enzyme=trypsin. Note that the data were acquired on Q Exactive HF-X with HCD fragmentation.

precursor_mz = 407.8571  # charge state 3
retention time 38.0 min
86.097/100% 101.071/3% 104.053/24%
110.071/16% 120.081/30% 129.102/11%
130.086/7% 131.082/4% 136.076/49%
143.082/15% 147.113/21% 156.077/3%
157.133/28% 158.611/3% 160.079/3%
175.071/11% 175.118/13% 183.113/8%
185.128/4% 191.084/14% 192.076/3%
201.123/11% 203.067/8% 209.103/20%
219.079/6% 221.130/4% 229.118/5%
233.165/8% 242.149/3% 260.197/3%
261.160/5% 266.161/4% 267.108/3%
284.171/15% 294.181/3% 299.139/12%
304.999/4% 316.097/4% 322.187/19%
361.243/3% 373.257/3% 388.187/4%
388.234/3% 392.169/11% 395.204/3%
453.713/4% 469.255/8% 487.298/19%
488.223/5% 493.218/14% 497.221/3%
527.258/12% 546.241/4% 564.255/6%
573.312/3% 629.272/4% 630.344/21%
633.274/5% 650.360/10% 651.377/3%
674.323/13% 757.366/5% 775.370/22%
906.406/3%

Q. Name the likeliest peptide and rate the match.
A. {"LDSMTFNEHK": "firm, 99%"}

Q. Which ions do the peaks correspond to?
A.
* 147.113 = y1
* 284.171 = y2
* 527.258 = y4
* 674.323 = y5
* 775.370 = y6
* 388.187 = y6++
* 906.406 = y7
* 453.713 = y7++
* 497.221 = y8++
* 229.118 = b2
* 129.102 = y1-H2O
* 130.086 = y1-NH3
* 266.161 = y2-H2O
* 395.204 = y3-H2O
* 757.366 = y6-H2O
* 488.223 = y8-H2O++
* 201.123 = a2
* 175.071 = int DS-CO
* 191.084 = int SM-CO
* 203.067 = int DS
* 219.079 = int SM
* 267.108 = int EH
* 86.097 = L/I immonium
* 104.053 = M immonium
* 110.071 = H immonium
* 120.081 = F immonium

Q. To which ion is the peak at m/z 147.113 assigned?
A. m/z 147.113 corresponds to y1, i.e. the last residue (K), charge 1+.

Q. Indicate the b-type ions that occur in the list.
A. b2.

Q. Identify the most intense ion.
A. At m/z 86.097: L/I immonium, corresponding to the immonium ion of leucine or isoleucine.

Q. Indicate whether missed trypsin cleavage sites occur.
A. The peptide contains none.